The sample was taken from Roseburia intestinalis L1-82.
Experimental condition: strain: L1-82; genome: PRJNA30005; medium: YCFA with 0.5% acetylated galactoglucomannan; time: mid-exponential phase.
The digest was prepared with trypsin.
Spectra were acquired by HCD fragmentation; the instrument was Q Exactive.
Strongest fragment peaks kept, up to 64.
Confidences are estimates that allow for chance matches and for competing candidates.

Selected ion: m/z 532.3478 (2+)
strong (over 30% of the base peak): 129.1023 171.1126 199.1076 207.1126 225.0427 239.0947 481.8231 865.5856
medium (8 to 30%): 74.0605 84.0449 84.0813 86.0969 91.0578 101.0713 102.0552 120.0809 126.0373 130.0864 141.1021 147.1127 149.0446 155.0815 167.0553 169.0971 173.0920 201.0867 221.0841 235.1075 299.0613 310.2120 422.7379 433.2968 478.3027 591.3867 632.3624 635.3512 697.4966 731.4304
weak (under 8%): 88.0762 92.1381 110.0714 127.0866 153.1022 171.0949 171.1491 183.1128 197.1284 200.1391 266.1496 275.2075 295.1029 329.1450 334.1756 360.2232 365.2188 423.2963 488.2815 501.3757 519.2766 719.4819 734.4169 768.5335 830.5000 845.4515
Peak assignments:
147.1127,y1+ +K
275.2075,y2+ +K
501.3757,y4+ +LI
697.4966,y6+ +PV
768.5335,y7+ +A
865.5856,y8+ +P
433.2968,y8++
481.8231,y9++ +P
199.1076,b2+ +TP
129.1023,y1-H2O+
130.0864,y1-NH3+
74.0605,a1+
171.1126,a2+
266.1496,int. PPA
310.2120,int. PVL
365.2188,int. PAPV
423.2963,int. PVLI
478.3027,int. PAPVL
591.3867,int. PAPVLI
84.0813,imm(K-NH3)
86.0969,imm(L/I)
Rank 1: TPPAPVLIKK - confident
Molecular formula: C51H90N12O12
Calculated monoisotopic mass: 1062.6801 Da
Share of listed intensity explained: 45%
Species: Roseburia intestinalis
Observed mass: 1062.681 Da
Residues whose order the peaks leave open: P5-V6